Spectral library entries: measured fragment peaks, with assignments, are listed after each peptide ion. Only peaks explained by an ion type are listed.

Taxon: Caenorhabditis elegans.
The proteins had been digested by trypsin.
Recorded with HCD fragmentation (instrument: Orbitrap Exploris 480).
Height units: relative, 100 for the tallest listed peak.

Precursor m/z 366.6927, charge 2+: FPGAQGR
120.080:37% immonium F
155.081:5% PG internal
158.091:3% y1-NH3
175.119:8% y1
217.132:7% a2
226.118:5% PGA internal
232.139:3% y2
245.128:3% b2
293.157:100% y6^2+
302.147:5% b3
360.196:4% y3
431.234:6% y4
488.255:58% y5
585.306:24% y6
Posterior probability: 99%

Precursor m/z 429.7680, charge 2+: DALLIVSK
129.102:12% y1-H2O
130.086:5% y1-NH3
147.112:15% y1
157.132:8% AL-CO internal
159.076:100% a2
185.129:3% AL internal
185.164:6% IV-CO internal
187.070:63% b2
199.179:26% LL-CO internal
213.158:4% IV internal
216.133:9% y2-H2O
227.174:36% LL internal
234.143:59% y2
272.160:5% a3
282.146:2% b3-H2O
300.154:29% b3
315.202:3% y3-H2O
326.243:5% LIV internal
333.212:44% y3
340.259:17% LLI internal
413.237:3% b4
446.295:57% y4
559.378:83% y5
672.462:51% y6
Posterior probability: 99%

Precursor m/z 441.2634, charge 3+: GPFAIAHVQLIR
120.080:100% immonium F
127.086:11% a2
155.081:7% b2
383.241:6% y6^2+
475.294:5% y8^2+
510.815:6% y9^2+
584.351:5% y10^2+
628.406:6% y5
836.504:6% y7
Posterior probability: 99%

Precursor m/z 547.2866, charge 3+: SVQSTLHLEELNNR
159.112:100% a2
175.118:5% y1
187.107:21% b2
216.097:4% QS internal
251.149:4% LH internal
403.202:7% y3
512.760:18% y8^2+
516.287:7% y4
569.306:3% y9^2+
619.827:4% y10^2+
645.324:9% y5
654.338:4% y11-H2O^2+
663.340:20% y11^2+
718.364:18% y12-H2O^2+
718.859:45% y12-NH3^2+
727.365:16% y12^2+
774.371:19% y6
887.454:24% y7
1024.507:13% y8
1137.589:3% y9
Posterior probability: 99%

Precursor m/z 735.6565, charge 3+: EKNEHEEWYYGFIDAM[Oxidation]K
120.080:20% immonium F
129.101:25% y1-H2O
136.075:100% immonium Y
147.112:15% y1
159.091:51% immonium W
294.145:13% y2
365.184:18% y3
416.214:11% y4-CH4SO
480.211:30% y4
532.722:15% b8-H2O^2+
541.727:26% b8^2+
593.296:25% y5
733.384:43% y7-CH4SO
797.373:69% y7
896.440:33% y8-CH4SO
960.439:35% y8
1123.513:15% y9
1227.506:15% b9-H2O
Posterior probability: 99%